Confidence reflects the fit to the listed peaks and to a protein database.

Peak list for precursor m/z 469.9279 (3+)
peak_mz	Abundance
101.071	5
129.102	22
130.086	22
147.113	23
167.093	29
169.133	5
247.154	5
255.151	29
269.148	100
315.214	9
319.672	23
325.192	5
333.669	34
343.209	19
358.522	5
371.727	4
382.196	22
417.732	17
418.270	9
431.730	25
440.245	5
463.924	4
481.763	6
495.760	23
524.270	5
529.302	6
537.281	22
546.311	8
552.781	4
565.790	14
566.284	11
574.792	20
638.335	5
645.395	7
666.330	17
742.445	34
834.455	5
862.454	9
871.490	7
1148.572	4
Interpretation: RSVH[Carbamidomethyl]EPVQTGLK
Confidence: strong
Alternative assignments: none in contention
Formula: C60H102N20O19
Mass error: -0.8 ppm
Cleavages seen: 8 of 11
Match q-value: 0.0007
Assignments:
ion	m/z
imm(Q)	101.071
y1-H2O	129.102
y1-NH3	130.086
y1	147.113
b4(2+)	269.148
a3	315.214
b5(2+)	333.669
b3	343.209
y7(2+)	371.727
b6(2+)	382.196
y4	418.270
b7(2+)	431.730
p-H2O(3+)	463.924
b8(2+)	495.760
y5-NH3	529.302
b10-H2O(2+)	565.790
b10-NH3(2+)	566.284
b10(2+)	574.792
a5	638.335
y6	645.395
b5	666.330
y7	742.445
a7	834.455
b7	862.454
y8	871.490
b10	1148.572

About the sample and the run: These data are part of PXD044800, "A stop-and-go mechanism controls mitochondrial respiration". Derived from Saccharomyces cerevisiae. Conditions of this sample: material: mitochondria. For digestion, trypsin was used. The spectra were recorded on Orbitrap Exploris 480.